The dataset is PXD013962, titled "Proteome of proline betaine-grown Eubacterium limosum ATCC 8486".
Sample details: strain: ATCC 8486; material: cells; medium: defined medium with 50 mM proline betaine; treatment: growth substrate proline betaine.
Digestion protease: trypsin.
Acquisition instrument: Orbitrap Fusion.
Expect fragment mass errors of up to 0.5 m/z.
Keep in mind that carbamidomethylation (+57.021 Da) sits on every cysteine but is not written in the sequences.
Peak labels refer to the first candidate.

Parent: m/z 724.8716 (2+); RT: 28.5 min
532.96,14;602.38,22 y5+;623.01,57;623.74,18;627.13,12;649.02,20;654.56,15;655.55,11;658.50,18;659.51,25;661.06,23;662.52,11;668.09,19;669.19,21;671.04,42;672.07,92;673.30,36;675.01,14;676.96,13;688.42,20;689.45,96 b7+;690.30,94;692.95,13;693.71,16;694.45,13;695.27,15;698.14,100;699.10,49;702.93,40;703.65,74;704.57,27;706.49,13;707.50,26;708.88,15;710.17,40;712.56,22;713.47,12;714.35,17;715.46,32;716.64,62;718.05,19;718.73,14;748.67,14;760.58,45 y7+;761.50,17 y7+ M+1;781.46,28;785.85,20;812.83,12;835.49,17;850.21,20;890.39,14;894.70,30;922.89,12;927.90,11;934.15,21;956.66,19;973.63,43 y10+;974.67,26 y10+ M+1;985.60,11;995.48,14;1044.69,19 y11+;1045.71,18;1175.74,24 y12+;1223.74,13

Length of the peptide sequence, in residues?
Its length is 14 residues.

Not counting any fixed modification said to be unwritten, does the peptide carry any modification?
No, there is none to report.

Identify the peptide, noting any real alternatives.
ICMAGGVSANSLLR
Confidence: very strong

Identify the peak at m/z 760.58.
That peak, m/z 760.58, is y7+: the last 7 residues (SANSLLR), charge 1+.

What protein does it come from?
tRNA N6-adenosine threonylcarbamoyltransferase (tsaD, A0AAC9QV94), residues 265 to 278; it is shared, with other genes numbering 1.

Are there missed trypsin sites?
Count: 0.

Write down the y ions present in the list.
y5, y7, y10, y11 and y12.